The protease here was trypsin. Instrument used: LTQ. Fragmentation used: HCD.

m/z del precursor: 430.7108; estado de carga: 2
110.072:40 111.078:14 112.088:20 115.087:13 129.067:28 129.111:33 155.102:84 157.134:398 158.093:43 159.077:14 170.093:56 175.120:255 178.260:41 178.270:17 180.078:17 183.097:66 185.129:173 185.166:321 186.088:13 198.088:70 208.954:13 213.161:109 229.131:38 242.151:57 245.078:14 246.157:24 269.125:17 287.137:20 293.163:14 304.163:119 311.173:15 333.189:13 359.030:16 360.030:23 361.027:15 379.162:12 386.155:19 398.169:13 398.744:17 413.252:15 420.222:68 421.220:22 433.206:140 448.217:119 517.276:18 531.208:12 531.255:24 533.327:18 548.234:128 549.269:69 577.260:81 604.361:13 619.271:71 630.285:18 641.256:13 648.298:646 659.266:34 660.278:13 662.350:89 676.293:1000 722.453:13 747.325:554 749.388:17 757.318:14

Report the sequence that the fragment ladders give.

The precursor at m/z 430.7108, charge 2+, has a neutral mass of 859.407 Da.

The y ladder begins at 19.018 (water plus a proton) and is read from the C-terminus:
y1 175.120: +156.102 = R
y2 304.163: +129.043 = E
y3 433.206: +129.043 = E
y4 548.234: +115.028 = D
y5 619.271: +71.037 = A
y6 676.293: +57.022 = G
y7 747.325: +71.032 = A
Final y -> MH+: 113.09 = L/I

b ladder (N-terminus first), start = proton (1.007):
b2 185.129: +184.122 = a gap, perhaps A + L/I
b3 242.151: +57.022 = G

The match is LAGADEER (calculated mass 859.404 Da). The ladders do not distinguish L from I.

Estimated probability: 99%
Peak assignments:
112.09	immonium R-NH3
129.07	internal AG
157.13	a(2)
158.09	y(1)-NH3
175.12	y(1)
185.13	b(2)
242.15	b(3)
245.08	internal DE
287.14	y(2)-NH3
304.16	y(2)
433.21	y(3)
531.21	y(4)-NH3
548.23	y(4)
619.27	y(5)
659.27	y(6)-NH3
676.29	y(6)
747.33	y(7)